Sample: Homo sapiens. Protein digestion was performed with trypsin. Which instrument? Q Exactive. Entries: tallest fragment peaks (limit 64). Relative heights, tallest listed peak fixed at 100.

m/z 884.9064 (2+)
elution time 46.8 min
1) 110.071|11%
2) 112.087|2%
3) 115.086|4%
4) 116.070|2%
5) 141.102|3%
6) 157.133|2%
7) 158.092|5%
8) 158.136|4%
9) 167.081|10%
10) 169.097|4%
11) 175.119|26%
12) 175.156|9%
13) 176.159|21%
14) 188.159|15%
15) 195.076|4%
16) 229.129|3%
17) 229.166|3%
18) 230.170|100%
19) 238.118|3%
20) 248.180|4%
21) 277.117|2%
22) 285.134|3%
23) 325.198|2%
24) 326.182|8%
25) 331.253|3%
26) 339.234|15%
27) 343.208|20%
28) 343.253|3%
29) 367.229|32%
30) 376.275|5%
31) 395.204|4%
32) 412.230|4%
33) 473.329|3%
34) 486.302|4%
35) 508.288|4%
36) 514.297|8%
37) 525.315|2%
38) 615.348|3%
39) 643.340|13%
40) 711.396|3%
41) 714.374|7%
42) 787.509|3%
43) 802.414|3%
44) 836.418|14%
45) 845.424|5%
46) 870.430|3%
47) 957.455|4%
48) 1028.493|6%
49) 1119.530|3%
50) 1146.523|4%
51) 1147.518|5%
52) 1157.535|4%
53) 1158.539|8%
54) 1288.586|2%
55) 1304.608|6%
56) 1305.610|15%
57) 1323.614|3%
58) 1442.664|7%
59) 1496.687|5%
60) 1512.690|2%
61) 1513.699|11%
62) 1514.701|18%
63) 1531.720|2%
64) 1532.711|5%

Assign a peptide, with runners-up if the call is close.
[TMT6plex]-HFEASC[Carbamidomethyl]GQLS[Phospho]PAR - 99%

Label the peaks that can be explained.
110.071: immonium H
112.087: immonium R-NH3
158.092: y1-NH3
175.119: y1
229.129: y2-NH3
230.170: whole tag
325.198: y3-H2O
326.182: y3-NH3
339.234: a1
343.208: y3
367.229: b1
412.230: y4-H3PO4
486.302: a2
514.297: b2
525.315: y5-H3PO4
615.348: a3
643.340: b3
714.374: b4
870.430: y8-H3PO4
957.455: y9-H3PO4
1028.493: y10-H3PO4
1146.523: b8
1147.518: b8 isotope
1157.535: y11-H3PO4
1304.608: y12-H3PO4

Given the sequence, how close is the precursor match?
With a calculated m/z of 884.9056, the error comes to +0.9 ppm.

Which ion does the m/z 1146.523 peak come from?
The signal at m/z 1146.523 is annotated b8: the first 8 residues (HFEASCGQ), charge 1+.

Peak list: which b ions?
b1, b2, b3, b4 and b8.